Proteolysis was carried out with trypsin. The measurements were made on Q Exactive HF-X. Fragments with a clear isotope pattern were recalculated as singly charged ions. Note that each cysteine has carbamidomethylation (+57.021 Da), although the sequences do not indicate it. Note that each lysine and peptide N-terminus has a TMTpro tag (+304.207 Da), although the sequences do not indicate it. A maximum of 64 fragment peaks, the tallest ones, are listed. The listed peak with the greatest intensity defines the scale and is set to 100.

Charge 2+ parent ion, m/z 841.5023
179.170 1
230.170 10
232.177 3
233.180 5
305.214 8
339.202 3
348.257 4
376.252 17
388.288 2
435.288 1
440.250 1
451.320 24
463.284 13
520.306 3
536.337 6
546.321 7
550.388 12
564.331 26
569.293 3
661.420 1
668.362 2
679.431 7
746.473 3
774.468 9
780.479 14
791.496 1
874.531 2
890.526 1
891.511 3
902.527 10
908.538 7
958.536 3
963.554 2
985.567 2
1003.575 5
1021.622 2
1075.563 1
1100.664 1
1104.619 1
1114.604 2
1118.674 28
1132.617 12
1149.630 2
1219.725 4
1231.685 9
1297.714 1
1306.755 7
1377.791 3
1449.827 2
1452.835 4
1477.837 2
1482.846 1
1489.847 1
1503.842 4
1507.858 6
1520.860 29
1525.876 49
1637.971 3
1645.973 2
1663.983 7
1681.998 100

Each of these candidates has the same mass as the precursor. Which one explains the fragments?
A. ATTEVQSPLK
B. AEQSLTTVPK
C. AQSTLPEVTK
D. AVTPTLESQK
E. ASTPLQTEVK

ASTPLQTEVK (E).

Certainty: 99%
Assigned peaks: cleaved tag at 305.21, int(PLQ) at 339.20, a1 at 348.26, b1 at 376.25, a2 at 435.29, int(TPLQ) at 440.25, y1 at 451.32, b2 at 463.28, a3 at 536.34, b3-18 at 546.32, y2 at 550.39, b3 at 564.33, int(PLQTE) at 569.29, y3-18 at 661.42, int(PLQTEV) at 668.36, y3 at 679.43, a5 at 746.47, b5 at 774.47, y4 at 780.48, a6 at 874.53, y5-18 at 890.53, y5-17 at 891.51, b6 at 902.53, y5 at 908.54, b7-18 at 985.57, b7 at 1003.58, y6 at 1021.62, y7-18 at 1100.66, a8 at 1104.62, b8-18 at 1114.60, y7 at 1118.67, b8 at 1132.62, y8 at 1219.73, b9 at 1231.69, y9 at 1306.76, precursor at 1682.00